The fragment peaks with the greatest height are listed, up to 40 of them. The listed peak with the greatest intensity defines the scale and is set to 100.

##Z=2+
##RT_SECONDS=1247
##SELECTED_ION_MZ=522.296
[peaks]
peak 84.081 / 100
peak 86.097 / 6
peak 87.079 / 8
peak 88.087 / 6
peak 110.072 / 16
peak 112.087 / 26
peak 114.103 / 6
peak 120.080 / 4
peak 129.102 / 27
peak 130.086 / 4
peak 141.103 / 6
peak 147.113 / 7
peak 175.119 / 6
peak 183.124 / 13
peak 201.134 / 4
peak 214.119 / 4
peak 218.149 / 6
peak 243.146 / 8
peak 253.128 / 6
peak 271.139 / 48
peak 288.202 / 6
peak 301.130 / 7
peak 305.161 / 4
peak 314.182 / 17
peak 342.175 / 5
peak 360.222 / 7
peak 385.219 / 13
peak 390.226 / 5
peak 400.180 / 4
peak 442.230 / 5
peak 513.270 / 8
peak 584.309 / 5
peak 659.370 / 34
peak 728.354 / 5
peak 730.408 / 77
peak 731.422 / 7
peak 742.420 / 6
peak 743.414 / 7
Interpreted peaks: 84.081 imm K-17; 86.097 imm L/I; 129.102 y1-18; 130.086 y1-17; 147.113 y1; 214.119 internal AAA; 218.149 y2; 314.182 b2; 360.222 y4; 385.219 b3; 659.370 y7; 730.408 y8
Best match: AK(gg)AALDAAAK - near certain, 99%
Modifications: a diglycine remnant of ubiquitin on K2 | Share of listed intensity explained: 57% | Backbone bonds with an ion: 5 of 9 | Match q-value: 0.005 | From protein: SWI/SNF-related matrix-associated actin-dependent regulator of chromatin subfamily A-like protein 1 (Smarcal1, Q8BJL0) | Location: 632-641 | Species: Mus musculus

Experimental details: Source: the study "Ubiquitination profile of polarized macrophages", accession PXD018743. The biological source of the sample is Mus musculus. Sample conditions: material: macrophages; treatment: vehicle (PBS); extract: K-ε-GG ubiquitin remnant peptide enrichment. Enzymatic digestion was performed using trypsin. Note that the data were acquired on Q Exactive with HCD fragmentation.